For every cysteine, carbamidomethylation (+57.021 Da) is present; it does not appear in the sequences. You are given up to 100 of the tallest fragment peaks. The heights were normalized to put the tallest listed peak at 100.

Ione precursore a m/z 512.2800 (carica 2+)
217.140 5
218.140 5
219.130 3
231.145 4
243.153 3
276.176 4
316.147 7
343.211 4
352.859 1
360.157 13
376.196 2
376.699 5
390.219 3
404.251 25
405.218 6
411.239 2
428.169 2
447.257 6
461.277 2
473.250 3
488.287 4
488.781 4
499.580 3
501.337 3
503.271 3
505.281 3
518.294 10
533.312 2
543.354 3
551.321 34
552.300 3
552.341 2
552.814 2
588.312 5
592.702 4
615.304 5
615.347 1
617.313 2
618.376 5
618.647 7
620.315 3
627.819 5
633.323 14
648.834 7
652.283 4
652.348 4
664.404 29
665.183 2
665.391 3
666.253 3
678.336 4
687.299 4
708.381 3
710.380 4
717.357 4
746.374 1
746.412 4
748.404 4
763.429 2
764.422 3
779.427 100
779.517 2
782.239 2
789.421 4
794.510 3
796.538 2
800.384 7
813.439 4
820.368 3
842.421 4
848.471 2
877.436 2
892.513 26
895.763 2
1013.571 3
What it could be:
  MLDIFKEK (0.99)
PTMs: none
Molecular formula: C47H78N10O13S
Matched intensity: 54%
Bond coverage: 7 of 7
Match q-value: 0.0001
Source protein: Trigger factor (SAMN05444388_101211, A0A1M5G1I2)
Location: 413-420
Organism: Flavobacterium johnsoniae
Stretches of unproven order: none
Peaks accounted for:
404.251: y3
551.321: y4
664.404: y5
779.427: y6
390.219: y6^2
892.513: y7
360.157: b3
473.250: b4
620.315: b5
748.404: b6
877.436: b7
533.312: y4-H2O
217.140: a2
503.271: p-H2O^2
518.294: int IFKE

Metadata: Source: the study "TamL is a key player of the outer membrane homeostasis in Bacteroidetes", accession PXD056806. The sample was sourced from Flavobacterium johnsoniae. Conditions of this sample: medium: CYE medium. Enzyme: trypsin. Tandem mass spectra were obtained on timsTOF Pro.